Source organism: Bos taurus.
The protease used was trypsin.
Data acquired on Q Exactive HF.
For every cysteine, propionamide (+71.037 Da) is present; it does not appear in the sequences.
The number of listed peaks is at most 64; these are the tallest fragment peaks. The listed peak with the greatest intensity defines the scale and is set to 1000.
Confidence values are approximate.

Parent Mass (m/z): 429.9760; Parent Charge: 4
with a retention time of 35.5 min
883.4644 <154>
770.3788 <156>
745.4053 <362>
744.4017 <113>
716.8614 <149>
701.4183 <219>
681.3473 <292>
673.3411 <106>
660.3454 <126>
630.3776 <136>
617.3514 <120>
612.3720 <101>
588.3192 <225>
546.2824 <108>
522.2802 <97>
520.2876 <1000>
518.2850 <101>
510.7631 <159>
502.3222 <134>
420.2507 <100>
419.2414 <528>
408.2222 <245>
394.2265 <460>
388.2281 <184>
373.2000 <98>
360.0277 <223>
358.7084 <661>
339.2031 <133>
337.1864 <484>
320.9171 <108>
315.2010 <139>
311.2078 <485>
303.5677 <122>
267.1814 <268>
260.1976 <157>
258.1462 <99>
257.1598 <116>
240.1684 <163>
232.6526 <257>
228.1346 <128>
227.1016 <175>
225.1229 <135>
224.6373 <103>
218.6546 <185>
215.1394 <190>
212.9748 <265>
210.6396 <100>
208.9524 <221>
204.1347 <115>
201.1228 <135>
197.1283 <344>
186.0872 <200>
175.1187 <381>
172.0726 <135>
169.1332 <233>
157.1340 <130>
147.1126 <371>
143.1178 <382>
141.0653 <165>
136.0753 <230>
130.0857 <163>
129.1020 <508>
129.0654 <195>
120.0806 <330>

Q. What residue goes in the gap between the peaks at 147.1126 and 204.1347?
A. It works out to 57.0221, which fits glycine (G) (residue mass 57.0215).

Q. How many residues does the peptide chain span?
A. It has 18 residues.

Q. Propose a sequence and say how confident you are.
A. GGAVAGNVAHILDSNHGK
Confidence: very strong

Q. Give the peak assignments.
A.
147.1126: y1
204.1347: y2
770.3788: y7
883.4644: y8
510.7631: y9++
546.2824: y10++
681.3473: y13++
716.8614: y14++
186.0872: b3
588.3192: b13++
129.1020: y1-H2O
130.0857: y1-NH3
522.2802: b12-NH3++